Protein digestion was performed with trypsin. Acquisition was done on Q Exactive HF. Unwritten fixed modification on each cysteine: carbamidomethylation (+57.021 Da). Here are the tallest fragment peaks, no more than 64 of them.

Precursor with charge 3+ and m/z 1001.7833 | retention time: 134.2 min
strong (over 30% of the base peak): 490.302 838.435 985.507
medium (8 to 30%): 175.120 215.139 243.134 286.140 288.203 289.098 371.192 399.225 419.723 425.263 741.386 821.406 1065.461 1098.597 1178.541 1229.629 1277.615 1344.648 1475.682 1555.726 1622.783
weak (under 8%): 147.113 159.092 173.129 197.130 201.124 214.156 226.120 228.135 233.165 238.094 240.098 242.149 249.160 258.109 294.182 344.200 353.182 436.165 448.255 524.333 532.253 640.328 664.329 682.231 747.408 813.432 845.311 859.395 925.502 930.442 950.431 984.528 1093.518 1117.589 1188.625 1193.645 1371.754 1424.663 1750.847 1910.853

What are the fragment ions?
ion	m/z
y1	175.120
y2	288.203
y3	425.263
y4	524.333
y6	741.386
y7	838.435
y7++	419.723
y8	985.507
y9	1098.597
y10	1229.629
y11	1344.648
y12	1475.682
y13	1622.783
y14	1750.847
y15	1910.853
b2	243.134
b3	371.192
b8	859.395
b9	930.442
b10	1093.518
y7-NH3	821.406
y11-NH3++	664.329
b3-H2O	353.182
a2	215.139
internal QL-CO	214.156
internal EQ-H2O	240.098
internal QL	242.149
internal EQ	258.109
internal CQ	289.098
internal CQF	436.165

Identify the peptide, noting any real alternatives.
#1 IEQLCSGAAYCQFMDMLFPGCVHLR, very high

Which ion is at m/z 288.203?
That's y2 at m/z 288.203, in other words the last 2 residues (LR), charge 1+.

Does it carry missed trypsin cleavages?
Zero.

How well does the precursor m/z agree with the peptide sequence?
Theoretical m/z 1001.7863; mass error -3.0 ppm.

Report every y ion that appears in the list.
y1, y2, y3, y4, y6, y7, y8, y9, y10, y11, y12, y13, y14 and y15.